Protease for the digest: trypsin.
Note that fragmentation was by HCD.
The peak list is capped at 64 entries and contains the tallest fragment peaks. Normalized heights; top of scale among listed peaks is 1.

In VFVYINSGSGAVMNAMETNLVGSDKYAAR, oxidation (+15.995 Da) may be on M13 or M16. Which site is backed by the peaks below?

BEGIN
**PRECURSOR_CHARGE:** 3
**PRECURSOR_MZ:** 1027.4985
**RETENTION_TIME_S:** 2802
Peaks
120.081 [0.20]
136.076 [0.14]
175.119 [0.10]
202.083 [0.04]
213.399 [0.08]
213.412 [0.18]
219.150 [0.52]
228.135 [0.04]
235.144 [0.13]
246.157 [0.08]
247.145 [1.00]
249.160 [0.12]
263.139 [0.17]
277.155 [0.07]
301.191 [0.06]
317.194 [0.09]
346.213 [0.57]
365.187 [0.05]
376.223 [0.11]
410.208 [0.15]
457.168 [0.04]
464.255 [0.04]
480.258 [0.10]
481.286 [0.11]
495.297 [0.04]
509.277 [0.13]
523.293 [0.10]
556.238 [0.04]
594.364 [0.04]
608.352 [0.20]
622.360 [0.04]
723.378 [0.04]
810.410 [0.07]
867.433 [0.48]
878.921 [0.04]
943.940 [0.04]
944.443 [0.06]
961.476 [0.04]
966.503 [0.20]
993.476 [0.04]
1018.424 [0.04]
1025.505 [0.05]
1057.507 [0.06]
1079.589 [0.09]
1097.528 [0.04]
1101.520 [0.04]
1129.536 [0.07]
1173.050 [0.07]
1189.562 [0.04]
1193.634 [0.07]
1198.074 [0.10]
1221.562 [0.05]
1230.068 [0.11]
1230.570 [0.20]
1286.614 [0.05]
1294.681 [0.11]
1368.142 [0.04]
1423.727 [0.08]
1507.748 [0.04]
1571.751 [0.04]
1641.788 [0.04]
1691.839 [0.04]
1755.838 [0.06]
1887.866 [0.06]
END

M16 fits y15 at 1641.788 and y16 at 1755.838; the alternative, M13, fails to. The peptide is VFVYINSGSGAVMNAM(+15.99)ETNLVGSDKYAAR; the site is M16.

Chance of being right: 98%
Matched peaks: 175.119 y1; 246.157 y2; 317.194 y3; 480.258 y4; 608.352 y5; 723.378 y6; 810.410 y7; 867.433 y8; 966.503 y9; 1079.589 y10; 1193.634 y11; 1294.681 y12; 1423.727 y13; 1641.788 y15; 1755.838 y16; 943.940 y17++; 993.476 y18++; 1057.507 y20++; 1129.536 y22++; 1173.050 y23++; 1230.068 y24++; 1286.614 y25++; 1368.142 y26++; 247.145 b2; 346.213 b3; 509.277 b4; 622.360 b5; 1887.866 b18; 1691.839 y16-CH4SO; 961.476 y18-CH4SO++; 1025.505 y20-CH4SO++; 1097.528 y22-CH4SO++; 1198.074 y24-CH4SO++; 1221.562 y24-NH3++; 219.150 a2; 481.286 a4; 594.364 a5; 202.083 NS internal; 228.135 IN internal; 235.144 VY-CO internal; 249.160 YI-CO internal; 263.139 VY internal; 277.155 YI internal; 376.223 VYI internal; 410.208 FVY internal; 523.293 FVYI internal; 120.081 imm F; 136.076 imm Y; 944.443 y17++ isotope; 1230.570 y24++ isotope